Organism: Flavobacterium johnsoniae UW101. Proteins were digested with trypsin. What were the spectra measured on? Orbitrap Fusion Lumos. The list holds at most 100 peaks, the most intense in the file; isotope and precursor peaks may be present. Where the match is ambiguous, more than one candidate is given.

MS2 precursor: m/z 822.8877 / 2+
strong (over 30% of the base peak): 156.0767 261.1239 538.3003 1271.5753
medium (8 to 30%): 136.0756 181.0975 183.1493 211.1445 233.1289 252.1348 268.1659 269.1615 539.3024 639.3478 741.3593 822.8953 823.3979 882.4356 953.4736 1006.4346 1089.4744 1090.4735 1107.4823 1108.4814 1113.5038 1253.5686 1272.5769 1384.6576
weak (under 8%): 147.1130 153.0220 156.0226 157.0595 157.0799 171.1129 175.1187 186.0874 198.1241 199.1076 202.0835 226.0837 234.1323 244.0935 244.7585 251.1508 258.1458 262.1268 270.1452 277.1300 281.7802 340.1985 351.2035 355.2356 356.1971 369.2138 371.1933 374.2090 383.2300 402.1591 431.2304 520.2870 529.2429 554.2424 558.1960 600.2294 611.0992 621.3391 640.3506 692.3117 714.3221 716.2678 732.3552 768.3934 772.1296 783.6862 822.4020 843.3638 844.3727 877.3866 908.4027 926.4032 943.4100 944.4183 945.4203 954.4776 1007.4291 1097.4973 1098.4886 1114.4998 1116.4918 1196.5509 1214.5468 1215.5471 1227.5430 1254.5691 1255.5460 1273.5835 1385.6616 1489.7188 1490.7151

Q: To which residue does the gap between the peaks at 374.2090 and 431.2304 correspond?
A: The two peaks differ by 57.0214; this matches glycine (G), residue mass 57.0215.

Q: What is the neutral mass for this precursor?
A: With 1.00728 as the proton mass, (m/z − 1.00728) × 2 = 1643.761 Da.

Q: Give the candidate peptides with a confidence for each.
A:
#1 YPIGTC[+57.0215]ANETPTALH (99%)

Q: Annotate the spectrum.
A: imm Y at 136.0756, y1 at 156.0767, y1 13C at 157.0799, internal-IG at 171.1129, internal-TP-H2O at 181.0975, internal-PI-CO at 183.1493, internal-AN at 186.0874, internal-TP at 199.1076, internal-PI at 211.1445, internal-NE-H2O at 226.0837, a2 at 233.1289, a2 13C at 234.1323, internal-NE at 244.0935, y2-H2O at 251.1508, internal-PTA-H2O at 252.1348, b2 at 261.1239, b2 13C at 262.1268, internal-PIG at 268.1659, y2 at 269.1615, internal-PTA at 270.1452, y3 at 340.1985, b3-H2O at 356.1971, internal-PIGT at 369.2138, internal-TPTA at 371.1933, b3 at 374.2090, internal-PTAL at 383.2300, b4 at 431.2304, y5-H2O at 520.2870, internal-PIGTC[+57.0215] at 529.2429, y5 at 538.3003, y5 13C at 539.3024, y6-H2O at 621.3391, y6 at 639.3478, y6 13C at 640.3506, b6 at 692.3117, y14-H2O++ at 732.3552, y14++ at 741.3593, y7 at 768.3934, parent++ at 822.8953, parent++ 13C at 823.3979, b8 at 877.3866, y8 at 882.4356, y9 at 953.4736, y9 13C at 954.4776, b9 at 1006.4346, b9 13C at 1007.4291, b10-H2O at 1089.4744, b10-H2O 13C at 1090.4735, b10 at 1107.4823, b10 13C at 1108.4814, y10 at 1113.5038, y10 13C at 1114.4998, y11-H2O at 1196.5509, y11 at 1214.5468, y11 13C at 1215.5471, y12-H2O at 1253.5686, y12-H2O 13C at 1254.5691, y12 at 1271.5753, y12 13C at 1272.5769, y12 13C2 at 1273.5835, y13 at 1384.6576, y13 13C at 1385.6616

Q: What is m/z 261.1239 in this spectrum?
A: The ion observed at m/z 261.1239 is b2. It represents the first 2 residues (YP), charge 1+.